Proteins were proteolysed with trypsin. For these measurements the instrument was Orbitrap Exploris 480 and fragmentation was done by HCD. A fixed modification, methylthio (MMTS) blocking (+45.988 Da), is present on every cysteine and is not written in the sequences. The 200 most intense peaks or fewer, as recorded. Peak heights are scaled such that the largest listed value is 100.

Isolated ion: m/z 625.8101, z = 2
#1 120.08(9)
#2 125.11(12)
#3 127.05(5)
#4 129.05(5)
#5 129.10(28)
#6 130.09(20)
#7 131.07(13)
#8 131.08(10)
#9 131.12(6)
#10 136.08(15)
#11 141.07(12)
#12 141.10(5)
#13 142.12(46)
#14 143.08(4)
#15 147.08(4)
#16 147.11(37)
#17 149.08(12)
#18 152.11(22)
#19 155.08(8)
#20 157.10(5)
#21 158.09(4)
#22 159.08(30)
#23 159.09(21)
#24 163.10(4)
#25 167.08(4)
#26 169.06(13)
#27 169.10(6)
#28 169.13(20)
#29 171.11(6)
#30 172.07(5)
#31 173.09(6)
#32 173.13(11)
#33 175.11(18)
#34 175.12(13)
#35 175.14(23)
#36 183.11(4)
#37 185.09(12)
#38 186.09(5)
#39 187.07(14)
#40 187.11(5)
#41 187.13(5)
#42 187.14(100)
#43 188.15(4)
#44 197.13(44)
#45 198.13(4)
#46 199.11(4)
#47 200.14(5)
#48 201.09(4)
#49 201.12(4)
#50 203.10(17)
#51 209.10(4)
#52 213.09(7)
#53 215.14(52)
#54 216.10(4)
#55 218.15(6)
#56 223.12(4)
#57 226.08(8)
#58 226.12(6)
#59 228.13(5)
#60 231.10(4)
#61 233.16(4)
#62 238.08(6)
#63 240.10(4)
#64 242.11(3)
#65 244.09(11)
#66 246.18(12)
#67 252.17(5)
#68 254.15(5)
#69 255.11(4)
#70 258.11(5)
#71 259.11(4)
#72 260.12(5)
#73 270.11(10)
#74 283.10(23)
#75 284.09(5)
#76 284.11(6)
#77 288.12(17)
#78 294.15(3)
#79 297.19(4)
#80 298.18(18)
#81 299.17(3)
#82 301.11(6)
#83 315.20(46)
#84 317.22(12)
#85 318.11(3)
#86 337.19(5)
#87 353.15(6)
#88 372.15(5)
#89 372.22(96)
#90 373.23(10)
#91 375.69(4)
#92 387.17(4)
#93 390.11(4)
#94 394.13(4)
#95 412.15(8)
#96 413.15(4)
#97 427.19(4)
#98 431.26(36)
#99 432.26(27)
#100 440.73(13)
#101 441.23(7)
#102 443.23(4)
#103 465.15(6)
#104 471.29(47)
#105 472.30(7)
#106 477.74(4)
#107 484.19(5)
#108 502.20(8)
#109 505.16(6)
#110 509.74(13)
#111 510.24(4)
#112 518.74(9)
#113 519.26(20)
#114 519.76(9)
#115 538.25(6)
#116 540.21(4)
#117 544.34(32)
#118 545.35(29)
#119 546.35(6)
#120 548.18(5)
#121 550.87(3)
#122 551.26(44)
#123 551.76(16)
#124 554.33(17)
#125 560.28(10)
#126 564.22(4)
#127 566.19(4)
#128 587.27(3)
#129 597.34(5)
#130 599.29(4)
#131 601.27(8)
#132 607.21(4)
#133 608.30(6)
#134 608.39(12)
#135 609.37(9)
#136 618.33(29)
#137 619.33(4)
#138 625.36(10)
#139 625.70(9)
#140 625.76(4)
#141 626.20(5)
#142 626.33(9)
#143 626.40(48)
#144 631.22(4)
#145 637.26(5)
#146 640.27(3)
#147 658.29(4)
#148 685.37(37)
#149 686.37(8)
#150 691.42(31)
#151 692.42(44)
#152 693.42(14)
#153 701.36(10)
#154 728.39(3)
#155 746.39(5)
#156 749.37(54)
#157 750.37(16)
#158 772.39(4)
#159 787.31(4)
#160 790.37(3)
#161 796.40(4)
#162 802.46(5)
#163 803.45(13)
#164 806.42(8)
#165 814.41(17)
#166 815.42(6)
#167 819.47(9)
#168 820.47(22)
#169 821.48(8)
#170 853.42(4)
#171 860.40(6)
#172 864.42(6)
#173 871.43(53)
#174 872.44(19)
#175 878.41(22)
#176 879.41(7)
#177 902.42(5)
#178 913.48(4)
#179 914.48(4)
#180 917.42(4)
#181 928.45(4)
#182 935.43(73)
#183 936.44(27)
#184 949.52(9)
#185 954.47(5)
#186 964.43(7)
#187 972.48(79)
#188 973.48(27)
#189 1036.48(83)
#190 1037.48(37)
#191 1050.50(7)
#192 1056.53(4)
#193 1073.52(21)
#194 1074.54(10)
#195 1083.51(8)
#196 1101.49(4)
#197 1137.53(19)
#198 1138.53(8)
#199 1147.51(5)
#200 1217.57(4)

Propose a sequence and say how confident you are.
{"LTTGEMM[Oxidation]VGPAK": 0.98}

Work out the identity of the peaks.
187.14: a2; 372.22: y4; 1036.48: y10; 972.48: y10-CH4SO; 935.43: y9; 749.37: y7; 871.43: y9-CH4SO; 215.14: b2; 471.29: y5; 315.20: y3; 197.13: b2-H2O; 147.11: y1; 685.37: y7-CH4SO; 1037.48: y10 isotope; 618.33: y6; 129.10: y1-H2O; 936.44: y9 isotope; 973.48: y10-CH4SO isotope; 878.41: y8; 1073.52: y11-CH4SO; 130.09: y1-NH3; 872.44: y9-CH4SO isotope; 1137.53: y11; 298.18: b3-H2O; 288.12: internal TGE; 554.33: y6-CH4SO; 814.41: y8-CH4SO; 750.37: y7 isotope; 509.74: y10-H2O²⁺; 270.11: internal TGE-H2O; 1074.54: y11-CH4SO isotope; 373.23: y4 isotope; 518.74: y10²⁺; 1138.53: y11 isotope; 686.37: y7-CH4SO isotope; 879.41: y8 isotope; 472.30: y5 isotope; 815.42: y8-CH4SO isotope; 860.40: y8-H2O; 226.12: internal GPA; 465.15: internal GEMM[Oxidation]; 218.15: y2; 254.15: internal VGP; 260.12: internal TTG; 200.14: y2-H2O; 297.19: y3-H2O; 198.13: b2-H2O isotope; 917.42: y9-H2O; 188.15: a2 isotope; 201.12: y2-NH3; 510.24: y10-H2O²⁺ isotope; 619.33: y6 isotope; 318.11: internal GEM; 242.11: internal TTG-H2O

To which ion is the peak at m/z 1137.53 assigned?
The peak at m/z 1137.53 is assigned to y11, which represents the last 11 residues (TTGEMMVGPAK), charge 1+.

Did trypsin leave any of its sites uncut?
No missed sites.

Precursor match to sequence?
Referenced to the computed m/z of 625.8096, the error is +0.8 ppm.